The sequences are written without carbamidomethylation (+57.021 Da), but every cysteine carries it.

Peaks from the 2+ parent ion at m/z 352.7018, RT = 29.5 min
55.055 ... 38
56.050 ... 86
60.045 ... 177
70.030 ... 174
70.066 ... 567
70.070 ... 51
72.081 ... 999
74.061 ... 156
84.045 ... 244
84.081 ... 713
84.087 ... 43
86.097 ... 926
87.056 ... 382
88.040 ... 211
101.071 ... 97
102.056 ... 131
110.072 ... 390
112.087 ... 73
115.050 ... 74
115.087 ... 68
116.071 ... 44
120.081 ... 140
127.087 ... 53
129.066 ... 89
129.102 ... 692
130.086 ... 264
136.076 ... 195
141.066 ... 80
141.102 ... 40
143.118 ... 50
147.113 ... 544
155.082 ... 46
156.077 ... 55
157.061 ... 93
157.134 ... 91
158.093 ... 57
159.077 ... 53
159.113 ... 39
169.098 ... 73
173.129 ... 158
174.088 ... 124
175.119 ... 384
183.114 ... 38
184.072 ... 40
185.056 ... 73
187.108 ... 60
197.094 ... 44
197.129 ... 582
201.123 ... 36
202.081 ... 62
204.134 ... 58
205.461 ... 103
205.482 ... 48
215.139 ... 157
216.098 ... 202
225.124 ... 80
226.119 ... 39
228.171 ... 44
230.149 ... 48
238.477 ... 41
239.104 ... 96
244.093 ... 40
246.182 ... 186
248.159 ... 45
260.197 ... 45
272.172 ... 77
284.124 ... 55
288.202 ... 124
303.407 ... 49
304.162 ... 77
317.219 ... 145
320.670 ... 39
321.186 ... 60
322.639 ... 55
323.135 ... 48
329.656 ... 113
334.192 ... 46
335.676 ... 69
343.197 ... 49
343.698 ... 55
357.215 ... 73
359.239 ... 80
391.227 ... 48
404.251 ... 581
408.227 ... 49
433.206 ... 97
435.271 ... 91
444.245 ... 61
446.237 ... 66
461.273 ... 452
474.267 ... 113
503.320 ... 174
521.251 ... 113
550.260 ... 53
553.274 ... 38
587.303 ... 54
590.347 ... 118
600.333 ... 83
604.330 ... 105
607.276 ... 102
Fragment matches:
147.113	y1+
260.197	y2+
317.219	y3+
404.251	y4+
503.320	y5+
590.347	y6+
202.081	b2+
129.102	y1-H2O+
130.086	y1-NH3+
184.072	b2-H2O+
185.056	b2-NH3+
284.124	b3-NH3+
87.056	a1+
174.088	a2+
343.698	p-H2O++
357.215	int. VSGI
60.045	Imm-S
72.081	Imm-V
84.081	Imm-K-NH3
86.097	Imm-L/I
What it could be:
* NSVSGIK | 99%
Precursor error: +3.7 ppm | Matched intensity: 42% | Bonds covered: 6 of 6 | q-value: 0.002 | Source protein: Pogo transposable element with ZNF domain (POGZ, Q7Z3K3) | Order not shown by the fragments: none

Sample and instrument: Sample species: Homo sapiens. Whole cell lysates pulled down with anti-Flag affinity gel; eluates run on SDS-PAGE, Coomassie-stained, all bands excised and in-gel digested; LC-MS/MS on Q Exactive HF; proteins searched against human UniProt at 1% FDR. The sample: material: cells; extract: anti-Flag immunoprecipitation. Protein cleavage by trypsin. Note that the data were acquired on Q Exactive HF with HCD fragmentation.